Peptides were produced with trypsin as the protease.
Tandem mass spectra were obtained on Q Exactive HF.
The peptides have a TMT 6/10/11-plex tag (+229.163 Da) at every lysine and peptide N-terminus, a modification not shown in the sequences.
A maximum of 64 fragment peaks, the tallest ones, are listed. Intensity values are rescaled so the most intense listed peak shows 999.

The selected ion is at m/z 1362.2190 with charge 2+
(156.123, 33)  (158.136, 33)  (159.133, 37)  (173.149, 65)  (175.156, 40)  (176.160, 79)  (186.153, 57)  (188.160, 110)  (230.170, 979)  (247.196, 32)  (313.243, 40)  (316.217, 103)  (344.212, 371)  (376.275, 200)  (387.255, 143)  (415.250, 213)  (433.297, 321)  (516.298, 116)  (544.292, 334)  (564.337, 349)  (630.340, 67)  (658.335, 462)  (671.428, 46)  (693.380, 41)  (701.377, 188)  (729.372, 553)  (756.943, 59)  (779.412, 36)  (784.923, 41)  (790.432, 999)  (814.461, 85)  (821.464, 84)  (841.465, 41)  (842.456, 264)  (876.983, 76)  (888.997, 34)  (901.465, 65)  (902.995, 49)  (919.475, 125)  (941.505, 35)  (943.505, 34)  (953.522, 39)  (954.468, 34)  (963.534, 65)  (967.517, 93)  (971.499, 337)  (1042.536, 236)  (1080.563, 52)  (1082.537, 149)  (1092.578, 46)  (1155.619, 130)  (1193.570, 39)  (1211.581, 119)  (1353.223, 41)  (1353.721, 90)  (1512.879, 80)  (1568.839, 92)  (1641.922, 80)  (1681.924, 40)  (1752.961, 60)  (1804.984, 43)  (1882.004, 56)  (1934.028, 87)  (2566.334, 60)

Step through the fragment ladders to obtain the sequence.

For precursor m/z 1362.2190 and charge 2+: neutral mass 2722.423 Da.

The y ladder begins at 19.018 (water plus a proton) and is read from the C-terminus:
y1 376.275: +357.257 = K(+229.16)
y2 433.297: +57.022 = G
y3 564.337: +131.040 = M
y4 693.380: +129.043 = E
y5 790.432: +97.052 = P
y6 919.475: +129.043 = E
y7 1082.537: +163.062 = Y
y8 1211.581: +129.044 = E
y9 1568.839: +357.258 = K(+229.16)
y10 1681.924: +113.085 = L/I
y11 1752.961: +71.037 = A
y12 1882.004: +129.043 = E
Taking the last y ion from MH+ leaves 841.43 = a gap of unknown composition

b series, reading in from the N-terminus, initial value a proton (1.007):
b1 344.212: +343.205 = N with the terminal +229.16
b2 415.250: +71.038 = A
b3 544.292: +129.042 = E
b4 658.335: +114.043 = N
b5 729.372: +71.037 = A
b6 842.456: +113.084 = L/I
b7 971.499: +129.043 = E
b8 1042.536: +71.037 = A
b9 1155.619: +113.083 = L/I
b10 1512.879: +357.260 = K(+229.16)
b11 1641.922: +129.043 = E
b12 1804.984: +163.062 = Y
b13 1934.028: +129.044 = E

Peptide: NAENAIEALKEYEPEMGK | calculated mass: 2722.446 Da. Caveat: nothing in these steps tells L from I.

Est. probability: 0.99
Peaks accounted for: 376.275: y1 | 433.297: y2 | 564.337: y3 | 693.380: y4 | 790.432: y5 | 919.475: y6 | 1082.537: y7 | 1211.581: y8 | 1568.839: y9 | 784.923: y9(2+) | 1681.924: y10 | 841.465: y10(2+) | 1752.961: y11 | 876.983: y11(2+) | 1882.004: y12 | 941.505: y12(2+) | 344.212: b1 | 415.250: b2 | 544.292: b3 | 658.335: b4 | 729.372: b5 | 842.456: b6 | 971.499: b7 | 1042.536: b8 | 1155.619: b9 | 1512.879: b10 | 756.943: b10(2+) | 1641.922: b11 | 821.464: b11(2+) | 1804.984: b12 | 902.995: b12(2+) | 1934.028: b13 | 967.517: b13(2+) | 1080.563: b15(2+) | 901.465: y6-18 | 1193.570: y8-18 | 954.468: b7-17 | 316.217: a1 | 387.255: a2 | 516.298: a3 | 630.340: a4 | 701.377: a5 | 814.461: a6 | 943.505: a7 | 1353.223: p-18(2+) | 1353.721: p-17(2+) | 671.428: int(EALK) | 779.412: int(KEYE) | 230.170: whole tag